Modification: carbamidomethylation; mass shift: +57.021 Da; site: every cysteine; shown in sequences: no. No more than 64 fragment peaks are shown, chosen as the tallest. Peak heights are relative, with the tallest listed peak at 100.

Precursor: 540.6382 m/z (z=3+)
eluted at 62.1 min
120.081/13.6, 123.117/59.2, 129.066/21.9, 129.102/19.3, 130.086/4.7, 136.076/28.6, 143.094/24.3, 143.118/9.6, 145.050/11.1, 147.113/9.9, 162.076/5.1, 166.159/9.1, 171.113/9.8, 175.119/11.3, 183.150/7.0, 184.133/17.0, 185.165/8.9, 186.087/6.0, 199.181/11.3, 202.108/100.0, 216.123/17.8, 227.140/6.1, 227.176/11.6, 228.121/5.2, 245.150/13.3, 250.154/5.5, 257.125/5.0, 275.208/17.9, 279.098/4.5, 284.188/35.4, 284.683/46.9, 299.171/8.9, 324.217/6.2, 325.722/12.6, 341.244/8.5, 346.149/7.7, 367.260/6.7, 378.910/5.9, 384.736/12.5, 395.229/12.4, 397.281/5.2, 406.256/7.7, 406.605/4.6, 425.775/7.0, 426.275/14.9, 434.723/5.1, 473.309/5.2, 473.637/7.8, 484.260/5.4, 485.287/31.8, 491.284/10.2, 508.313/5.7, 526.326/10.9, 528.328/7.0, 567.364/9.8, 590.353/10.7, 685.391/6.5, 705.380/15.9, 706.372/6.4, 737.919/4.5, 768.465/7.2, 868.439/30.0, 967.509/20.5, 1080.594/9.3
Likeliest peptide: GAQGILLVYDVTDKK (prob. 0.99)
Error: -0.2 ppm; Cleavages seen: 10 of 14; Protein match: Rab8A, RAB family GTPase (Rab8A, D7G0A4); Residues: 83-97; Neutral mass: 1618.893 Da
Fragment annotation: 129.066 (b2), 129.102 (y1-H2O), 130.086 (y1-NH3), 136.076 (imm(Y)), 147.113 (y1), 257.125 (b3), 275.208 (y2), 299.171 (internal QGI), 397.281 (internal GILL), 434.723 (y7 2+), 484.260 (y8 2+), 491.284 (y4), 590.353 (y5), 705.380 (y6), 737.919 (y13-NH3 2+), 868.439 (y7), 967.509 (y8), 1080.594 (y9)

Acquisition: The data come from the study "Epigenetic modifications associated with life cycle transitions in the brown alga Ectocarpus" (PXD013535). The sample is from Ectocarpus siliculosus. Sample conditions: strain: Ec32; material: histones from isolated nuclei; extract: acid-extracted histones, SDS-PAGE gel band, protease digest. Enzyme: trypsin. MS instrument: Q Exactive HF-X | fragmentation: HCD.